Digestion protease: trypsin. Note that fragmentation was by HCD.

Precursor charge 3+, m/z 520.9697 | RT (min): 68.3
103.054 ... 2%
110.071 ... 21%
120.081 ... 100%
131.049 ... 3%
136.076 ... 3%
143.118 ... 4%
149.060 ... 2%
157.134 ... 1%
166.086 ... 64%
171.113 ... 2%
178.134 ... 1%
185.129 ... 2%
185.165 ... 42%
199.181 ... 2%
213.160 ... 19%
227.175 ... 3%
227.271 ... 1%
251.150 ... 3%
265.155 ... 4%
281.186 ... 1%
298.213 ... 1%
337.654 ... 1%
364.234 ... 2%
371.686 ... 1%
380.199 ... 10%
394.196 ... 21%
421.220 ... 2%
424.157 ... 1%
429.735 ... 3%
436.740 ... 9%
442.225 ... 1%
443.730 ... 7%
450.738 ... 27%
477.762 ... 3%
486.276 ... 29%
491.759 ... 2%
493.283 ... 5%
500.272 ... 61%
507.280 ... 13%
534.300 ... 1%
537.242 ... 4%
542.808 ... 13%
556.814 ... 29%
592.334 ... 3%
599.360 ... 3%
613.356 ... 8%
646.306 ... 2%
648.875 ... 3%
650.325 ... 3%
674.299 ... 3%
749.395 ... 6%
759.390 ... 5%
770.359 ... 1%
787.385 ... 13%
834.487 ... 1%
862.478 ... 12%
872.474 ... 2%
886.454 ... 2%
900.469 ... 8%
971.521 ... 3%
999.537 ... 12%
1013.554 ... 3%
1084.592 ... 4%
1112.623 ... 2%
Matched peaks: 166.09 is y1+ +F, 265.16 is y2+ +V, 213.16 is b2+ +LV, 749.40 is b7+, 862.48 is b8+ +L, 999.54 is b9+ +H, 500.27 is b9++, 1112.62 is b10+ +L, 556.81 is b10++, 613.36 is b11++ +L, 648.88 is b12++ +A, 491.76 is b9-NH3++, 185.17 is a2+, 834.49 is a8+, 143.12 is internal-LG-CO, 157.13 is internal-LA-CO, 171.11 is internal-LG, 185.13 is internal-LA, 199.18 is internal-LL-CO, 227.18 is internal-LL, 251.15 is internal-LH, 298.21 is internal-LLA, 364.23 is internal-LHL, 424.16 is internal-GNHD, 110.07 is imm H, 120.08 is imm F
Proposed sequence: LVLGNHDLHLLAVF
Estimated confidence: almost certain
Molecular formula: C74H117N19O18; Monoisotopic mass: 1559.8824 Da; Share of listed intensity explained: 65%; Cleavages seen: 8 of 13; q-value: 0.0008; Order not shown by the fragments: L1-V2, L3-D7